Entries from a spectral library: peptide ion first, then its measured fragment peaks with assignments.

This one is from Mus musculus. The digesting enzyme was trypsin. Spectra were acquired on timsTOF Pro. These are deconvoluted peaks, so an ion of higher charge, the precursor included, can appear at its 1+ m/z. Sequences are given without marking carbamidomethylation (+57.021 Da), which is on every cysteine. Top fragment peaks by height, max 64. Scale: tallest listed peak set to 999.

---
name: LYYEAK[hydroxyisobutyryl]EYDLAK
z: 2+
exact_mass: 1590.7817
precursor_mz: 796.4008
m_z: [218.149, 249.161, 277.155, 286.170, 288.919, 293.113, 361.173, 364.153, 392.179, 396.199, 400.906, 440.215, 446.266, 447.267, 484.180, 512.271, 527.216, 538.763, 550.862, 567.793, 569.259, 576.803, 578.283, 604.832, 609.323, 622.272, 640.295, 641.316, 649.820, 650.336, 659.139, 676.902, 680.399, 707.324, 717.417, 727.391, 738.368, 741.343, 743.893, 746.421, 788.389, 794.031, 798.964, 854.428, 856.452, 922.440, 952.497, 977.526, 984.483, 986.426, 1023.535, 1025.607, 1026.533, 1134.574, 1146.534, 1152.572, 1154.594, 1315.648, 1317.638, 1478.708, 1561.812, 1573.775, 1591.798, 1594.835]
h: [15, 43, 118, 18, 17, 48, 16, 34, 14, 18, 14, 95, 16, 17, 15, 15, 24, 17, 17, 18, 33, 16, 37, 19, 82, 33, 45, 15, 94, 17, 13, 21, 20, 22, 14, 13, 233, 14, 15, 19, 34, 33, 14, 35, 19, 17, 238, 17, 43, 15, 279, 14, 44, 16, 17, 235, 46, 537, 26, 158, 40, 37, 999, 114]
ion: ["y2", "a2", "b2", null, null, "int(YE)", "y6-NH3++", null, "int(YDL)", null, null, "b3", "y4", null, null, "y8++", "int(YYEA)", null, null, "y9-H2O++", "b4", null, "int(YEAK[hydroxyisobutyryl])", null, "y5", "b9-H2O++", "b5", null, "y10-NH3++", null, null, null, null, null, null, null, "y6", null, null, null, null, null, null, "b6", null, null, "y7", null, null, null, "y8", null, null, "y9-H2O", "b8", "y9", null, "y10", null, "y11", null, null, null, null]
Estimated probability: 0.90